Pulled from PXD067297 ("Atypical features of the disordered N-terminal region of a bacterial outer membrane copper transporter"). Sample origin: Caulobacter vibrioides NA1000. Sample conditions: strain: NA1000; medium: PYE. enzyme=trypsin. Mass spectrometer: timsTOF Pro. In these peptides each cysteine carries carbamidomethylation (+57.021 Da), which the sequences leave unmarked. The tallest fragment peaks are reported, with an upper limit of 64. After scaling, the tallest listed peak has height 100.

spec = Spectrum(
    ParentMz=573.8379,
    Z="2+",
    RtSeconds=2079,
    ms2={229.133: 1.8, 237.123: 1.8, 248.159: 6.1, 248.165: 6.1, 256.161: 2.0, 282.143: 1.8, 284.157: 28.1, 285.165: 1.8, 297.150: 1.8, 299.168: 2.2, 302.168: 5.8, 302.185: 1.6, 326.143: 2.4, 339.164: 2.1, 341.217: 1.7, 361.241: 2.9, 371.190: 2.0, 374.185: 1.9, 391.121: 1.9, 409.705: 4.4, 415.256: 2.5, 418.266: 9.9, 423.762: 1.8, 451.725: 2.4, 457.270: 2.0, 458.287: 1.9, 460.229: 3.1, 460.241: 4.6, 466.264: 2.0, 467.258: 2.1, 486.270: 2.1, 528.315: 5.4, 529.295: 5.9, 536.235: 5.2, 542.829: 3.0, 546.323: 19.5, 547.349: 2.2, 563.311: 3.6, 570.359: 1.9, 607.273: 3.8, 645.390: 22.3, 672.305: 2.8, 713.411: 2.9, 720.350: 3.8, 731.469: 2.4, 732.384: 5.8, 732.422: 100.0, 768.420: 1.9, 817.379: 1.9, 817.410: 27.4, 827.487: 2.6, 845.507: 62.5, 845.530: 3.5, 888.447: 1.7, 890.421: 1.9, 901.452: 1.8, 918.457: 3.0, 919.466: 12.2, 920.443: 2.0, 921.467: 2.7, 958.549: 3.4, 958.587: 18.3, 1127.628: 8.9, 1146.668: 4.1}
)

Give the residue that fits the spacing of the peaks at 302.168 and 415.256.
The two peaks differ by 113.088; this matches leucine or isoleucine (L/I), residue mass 113.084.

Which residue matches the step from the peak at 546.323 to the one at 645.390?
Peak-to-peak difference 99.067; matches valine (V), residue mass 99.068.

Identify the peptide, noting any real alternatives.
TSIISVQGLTK (0.99)

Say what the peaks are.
{"248.159": "y2", "284.157": "b3-H2O", "299.168": "int(QGL)", "302.168": "b3", "361.241": "y3", "415.256": "b4", "418.266": "y4", "528.315": "y5-H2O", "529.295": "y5-NH3", "546.323": "y5", "645.390": "y6", "732.422": "y7", "768.420": "b8-H2O", "827.487": "y8-H2O", "845.507": "y8", "958.587": "y9", "1146.668": "prec"}

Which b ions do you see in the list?
b3 and b4.

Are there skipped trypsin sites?
It has none.

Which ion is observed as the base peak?
At m/z 732.422 the ion is y7, which denotes the last 7 residues (SVQGLTK), charge 1+.

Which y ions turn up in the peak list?
y2, y3, y4, y5, y6, y7, y8 and y9.